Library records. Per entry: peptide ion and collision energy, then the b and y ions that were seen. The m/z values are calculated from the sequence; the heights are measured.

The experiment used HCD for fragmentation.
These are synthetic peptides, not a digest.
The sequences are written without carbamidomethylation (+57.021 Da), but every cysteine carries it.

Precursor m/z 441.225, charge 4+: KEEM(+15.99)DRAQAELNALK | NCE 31
147.11 (74) = y1
223.14 (2) = y4^2
258.14 (10) = b2
260.20 (37) = y2
279.68 (5) = y5^2
331.23 (29) = y3
344.21 (9) = y6^2
387.19 (8) = b3
403.18 (12) = b6^2
438.70 (33) = b7^2
445.28 (83) = y4
479.27 (3) = y9^2
502.73 (95) = b8^2
538.25 (100) = b9^2
558.36 (53) = y5
602.77 (92) = b10^2
659.31 (7) = b11^2
687.40 (11) = y6
876.39 (5) = b7

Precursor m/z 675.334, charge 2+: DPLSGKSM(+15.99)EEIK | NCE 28
147.11 (7) = y1
213.09 (7) = b2
260.20 (10) = y2
326.17 (8) = b3
389.24 (1) = y3
413.20 (6) = b4
469.24 (1) = y8^2
470.22 (1) = b5
512.75 (6) = y9^2
518.28 (1) = y4
545.74 (3) = b10^2
569.29 (8) = y10^2
598.32 (2) = b6
602.28 (1) = b11^2
617.82 (100) = y11^2
665.32 (1) = y5
685.35 (1) = b7
752.35 (7) = y6
832.39 (1) = b8
880.44 (2) = y7
937.47 (10) = y8
1024.50 (18) = y9
1090.47 (6) = b10
1137.58 (3) = y10
1203.56 (3) = b11

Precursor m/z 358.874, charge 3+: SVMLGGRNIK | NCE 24
147.11 (35) = y1
187.11 (20) = b2
260.20 (12) = y2
294.18 (6) = y5^2
322.70 (8) = y6^2
379.24 (27) = y7^2
444.76 (100) = y8^2
494.29 (9) = y9^2
644.38 (38) = y6
757.47 (15) = y7

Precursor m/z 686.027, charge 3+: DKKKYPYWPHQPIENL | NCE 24
132.10 (46) = y1
244.13 (13) = b2
246.14 (36) = y2
462.25 (15) = b7^2
555.29 (50) = b8^2
663.38 (19) = b5
672.35 (18) = b10^2
736.38 (64) = b11^2
841.45 (66) = b13^2
905.97 (100) = b14^2
906.98 (45) = y14^2
962.99 (77) = b15^2
1109.58 (11) = b8

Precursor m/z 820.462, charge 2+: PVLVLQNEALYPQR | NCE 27
175.12 (28) = y1
197.13 (56) = b2
310.21 (88) = b3
400.23 (100) = y3
409.28 (61) = b4
522.36 (22) = b5
563.29 (45) = y4
676.38 (24) = y5
747.41 (23) = y6
990.50 (45) = y8
1118.56 (61) = y9
1231.64 (71) = y10

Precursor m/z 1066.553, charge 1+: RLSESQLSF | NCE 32
486.27 (100) = b4
573.30 (51) = b5
701.36 (47) = b6
814.44 (40) = b7
901.47 (57) = b8

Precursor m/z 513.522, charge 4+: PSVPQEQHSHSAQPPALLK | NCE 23
147.11 (7) = y1
185.09 (7) = b2
260.20 (2) = y2
271.19 (1) = y5^2
284.16 (9) = b3
319.72 (40) = y6^2
376.51 (2) = b10^3
381.21 (1) = b4
383.74 (1) = y7^2
405.52 (12) = b11^3
429.20 (19) = b12^3
444.32 (1) = y4
452.22 (1) = b8^2
471.89 (100) = b13^3
504.24 (4) = b14^3
509.27 (80) = b5
541.37 (23) = y5
560.27 (5) = b16^3
564.27 (8) = b10^2
574.82 (3) = y11^2
589.98 (49) = y16^3
597.96 (1) = b17^3
607.78 (8) = b11^2
623.00 (16) = y17^3
638.31 (4) = b6
638.42 (98) = y6
643.30 (28) = b12^2
652.01 (17) = y18^3
707.33 (34) = b13^2
766.48 (10) = y7
771.90 (3) = y14^2
837.52 (2) = y8
839.90 (8) = b16^2
884.46 (6) = y16^2
896.44 (5) = b17^2

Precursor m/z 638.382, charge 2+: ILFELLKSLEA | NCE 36
219.10 (8) = y2
227.18 (100) = b2
374.24 (10) = b3
419.21 (3) = y4
503.29 (45) = b4
547.31 (54) = y5
616.37 (15) = b5
660.39 (31) = y6
729.45 (6) = b6
773.48 (24) = y7
902.52 (15) = y8
944.58 (11) = b8
1049.59 (13) = y9
1162.67 (3) = y10

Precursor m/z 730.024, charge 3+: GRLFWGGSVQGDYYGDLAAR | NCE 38
175.12 (62) = y1
214.13 (6) = b2
246.16 (8) = y2
317.19 (21) = y3
383.20 (7) = y7^2
430.28 (92) = y4
474.28 (29) = b4
545.30 (9) = y5
573.30 (7) = b11^2
602.33 (100) = y6
712.34 (8) = b13^2
717.38 (11) = b6
765.39 (73) = y7
774.40 (27) = b7
861.44 (56) = b8
928.45 (51) = y8
960.51 (30) = b9
1043.48 (21) = y9
1100.50 (69) = y10
1228.56 (11) = y11
1260.61 (25) = b12

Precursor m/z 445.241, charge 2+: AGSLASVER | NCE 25
129.07 (6) = b2
175.12 (4) = y1
216.10 (17) = b3
281.15 (1) = y5^2
304.16 (5) = y2
329.18 (8) = b4
337.70 (6) = y6^2
381.21 (6) = y7^2
400.22 (4) = b5
403.23 (9) = y3
409.72 (1) = y8^2
490.26 (61) = y4
561.30 (100) = y5
674.38 (16) = y6
761.42 (13) = y7
818.44 (9) = y8

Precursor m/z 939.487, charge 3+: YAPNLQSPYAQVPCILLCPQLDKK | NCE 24
147.11 (6) = y1
235.11 (20) = b2
275.21 (15) = y2
332.16 (3) = b3
390.23 (3) = y3
444.73 (7) = y7^2
446.20 (5) = b4
501.28 (6) = y8^2
503.32 (3) = y4
557.82 (7) = y9^2
559.29 (31) = b5
687.35 (26) = b6
694.38 (3) = y11^2
728.43 (27) = y6
742.90 (100) = y12^2
774.38 (20) = b7
792.44 (13) = y13^2
871.43 (5) = b8
888.46 (26) = y7
891.98 (5) = y15^2
1001.54 (15) = y8
1022.04 (55) = y17^2
1034.49 (3) = b9
1065.56 (60) = y18^2
1114.63 (11) = y9
1129.59 (30) = y19^2
1186.13 (14) = y20^2
1227.71 (4) = y10
1233.59 (7) = b11
1243.15 (6) = y21^2
1291.68 (18) = y22^2
1332.66 (13) = b12
1484.80 (49) = y12